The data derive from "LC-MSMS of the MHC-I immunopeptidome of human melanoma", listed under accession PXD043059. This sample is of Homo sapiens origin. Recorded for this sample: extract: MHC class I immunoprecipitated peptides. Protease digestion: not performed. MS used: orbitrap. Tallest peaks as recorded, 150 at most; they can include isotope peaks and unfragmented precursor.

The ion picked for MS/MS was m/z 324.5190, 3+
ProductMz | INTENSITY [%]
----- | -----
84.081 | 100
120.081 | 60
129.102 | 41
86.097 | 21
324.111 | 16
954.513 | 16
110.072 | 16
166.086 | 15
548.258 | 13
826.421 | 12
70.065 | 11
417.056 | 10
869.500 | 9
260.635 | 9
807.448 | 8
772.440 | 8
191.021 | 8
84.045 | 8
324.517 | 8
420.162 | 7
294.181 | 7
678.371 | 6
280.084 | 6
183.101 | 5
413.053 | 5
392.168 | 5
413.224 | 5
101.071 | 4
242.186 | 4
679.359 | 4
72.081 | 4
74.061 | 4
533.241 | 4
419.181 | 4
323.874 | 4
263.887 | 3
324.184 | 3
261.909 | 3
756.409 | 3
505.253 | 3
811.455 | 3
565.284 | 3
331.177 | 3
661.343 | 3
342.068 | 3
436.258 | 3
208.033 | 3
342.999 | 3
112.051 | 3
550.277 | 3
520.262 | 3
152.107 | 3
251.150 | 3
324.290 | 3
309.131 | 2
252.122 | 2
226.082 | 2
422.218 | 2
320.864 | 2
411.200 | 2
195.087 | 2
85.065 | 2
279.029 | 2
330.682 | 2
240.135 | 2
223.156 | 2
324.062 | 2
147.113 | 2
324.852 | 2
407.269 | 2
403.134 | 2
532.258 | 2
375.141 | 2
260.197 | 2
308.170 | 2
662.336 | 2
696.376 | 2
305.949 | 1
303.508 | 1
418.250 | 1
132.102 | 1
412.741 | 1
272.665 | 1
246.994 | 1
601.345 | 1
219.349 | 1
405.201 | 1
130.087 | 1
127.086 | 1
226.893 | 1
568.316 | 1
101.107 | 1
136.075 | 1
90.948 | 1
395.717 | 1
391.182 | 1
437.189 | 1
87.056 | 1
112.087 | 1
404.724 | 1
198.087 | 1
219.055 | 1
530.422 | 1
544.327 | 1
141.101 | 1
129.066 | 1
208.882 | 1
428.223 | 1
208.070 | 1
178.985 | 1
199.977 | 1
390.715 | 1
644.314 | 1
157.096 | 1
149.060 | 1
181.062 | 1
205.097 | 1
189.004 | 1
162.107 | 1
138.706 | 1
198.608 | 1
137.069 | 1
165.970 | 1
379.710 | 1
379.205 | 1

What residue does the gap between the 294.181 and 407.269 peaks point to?
Gap of 113.088 observed, consistent with residue mass 113.084 for leucine or isoleucine (L/I).

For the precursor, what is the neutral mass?
Neutral mass: 970.535 Da; formula: (m/z − 1.00728) × 3.

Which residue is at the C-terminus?
F (phenylalanine).

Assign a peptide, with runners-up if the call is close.
KQNGHIKF, 99%

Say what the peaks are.
* 166.086 = y1
* 294.181 = y2
* 407.269 = y3
* 544.327 = y4
* 272.665 = y4^2
* 601.345 = y5
* 428.223 = b4
* 565.284 = b5
* 678.371 = b6
* 826.421 = y7-NH3
* 240.135 = b2-NH3
* 120.081 = b2-H2O^2
* 411.200 = b4-NH3
* 548.258 = b5-NH3
* 661.343 = b6-NH3
* 330.682 = b6-H2O^2
* 331.177 = b6-NH3^2
* 101.107 = a1
* 324.517 = precursor^3
* 308.170 = internal GHI
* 309.131 = internal NGH
* 422.218 = internal NGHI
* 437.189 = internal QNGH
* 84.045 = immonium Q-NH3
* 84.081 = immonium K-NH3
* 86.097 = immonium L/I
* 87.056 = immonium N
* 101.071 = immonium Q
* 110.072 = immonium H
* 324.852 = precursor^3 iso1

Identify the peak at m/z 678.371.
m/z 678.371 is identified as b6, representing the first 6 residues (KQNGHI), charge 1+.